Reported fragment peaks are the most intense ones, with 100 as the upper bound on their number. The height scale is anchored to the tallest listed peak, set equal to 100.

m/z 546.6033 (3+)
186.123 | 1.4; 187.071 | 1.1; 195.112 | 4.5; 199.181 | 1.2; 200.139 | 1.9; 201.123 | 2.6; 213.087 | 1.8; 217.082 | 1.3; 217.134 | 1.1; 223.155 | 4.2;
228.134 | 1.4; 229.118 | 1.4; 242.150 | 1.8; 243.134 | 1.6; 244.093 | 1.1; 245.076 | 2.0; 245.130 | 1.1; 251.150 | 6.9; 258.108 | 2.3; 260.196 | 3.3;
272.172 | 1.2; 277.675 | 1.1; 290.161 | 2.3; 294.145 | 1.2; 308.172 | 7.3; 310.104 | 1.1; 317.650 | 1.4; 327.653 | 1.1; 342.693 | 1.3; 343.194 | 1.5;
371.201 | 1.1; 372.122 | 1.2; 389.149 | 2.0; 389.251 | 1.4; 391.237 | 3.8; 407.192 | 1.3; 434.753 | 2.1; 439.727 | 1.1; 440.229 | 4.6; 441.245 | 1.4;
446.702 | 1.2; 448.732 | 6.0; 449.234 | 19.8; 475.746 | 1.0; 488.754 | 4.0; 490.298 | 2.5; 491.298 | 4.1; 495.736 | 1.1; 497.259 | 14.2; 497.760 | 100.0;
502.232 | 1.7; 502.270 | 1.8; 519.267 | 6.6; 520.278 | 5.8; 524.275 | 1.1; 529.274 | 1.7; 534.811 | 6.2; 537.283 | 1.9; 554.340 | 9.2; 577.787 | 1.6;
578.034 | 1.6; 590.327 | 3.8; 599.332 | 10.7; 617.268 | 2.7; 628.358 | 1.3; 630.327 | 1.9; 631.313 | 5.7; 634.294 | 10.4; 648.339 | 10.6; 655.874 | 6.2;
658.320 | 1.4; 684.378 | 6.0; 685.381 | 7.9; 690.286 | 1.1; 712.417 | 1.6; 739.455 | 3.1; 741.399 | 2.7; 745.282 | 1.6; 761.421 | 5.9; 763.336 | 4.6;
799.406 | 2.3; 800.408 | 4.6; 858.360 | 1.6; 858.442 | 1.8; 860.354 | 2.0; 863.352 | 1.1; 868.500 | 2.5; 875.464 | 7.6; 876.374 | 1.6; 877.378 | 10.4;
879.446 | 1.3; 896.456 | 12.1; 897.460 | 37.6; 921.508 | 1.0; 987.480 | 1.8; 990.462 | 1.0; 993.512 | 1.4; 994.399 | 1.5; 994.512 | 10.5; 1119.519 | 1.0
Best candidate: HIGPNDENIQEMLK
Est. probability: 99%
Lower-ranked matches: none
Backbone bonds with an ion: 10 of 13
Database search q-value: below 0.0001
From protein: Glycine cleavage system P protein (CTHT_0010930, G0S0R1)
Protein positions: 84-97
Species: Chaetomium thermophilum
Order not shown by the fragments: H1-I2, P4-N5, L13-K14
Interpreted peaks:
260.196	y2
391.237	y3
520.278	y4
648.339	y5
761.421	y6
875.464	y7
251.150	b2
308.172	b3
519.267	b5
634.294	b6
317.650	b6^2+
763.336	b7
877.378	b8
990.462	b9
495.736	b9^2+
502.270	y4-18
630.327	y5-18
631.313	y5-17
858.442	y7-17
987.480	y8-17
290.161	b3-18
617.268	b6-17
860.354	b8-17
223.155	a2
389.149	int(QEM)
502.232	int(IQEM)

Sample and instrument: The sample was sourced from Thermochaetoides thermophila. The digestion used trypsin. Instrument: Orbitrap Fusion Lumos; fragmentation: HCD.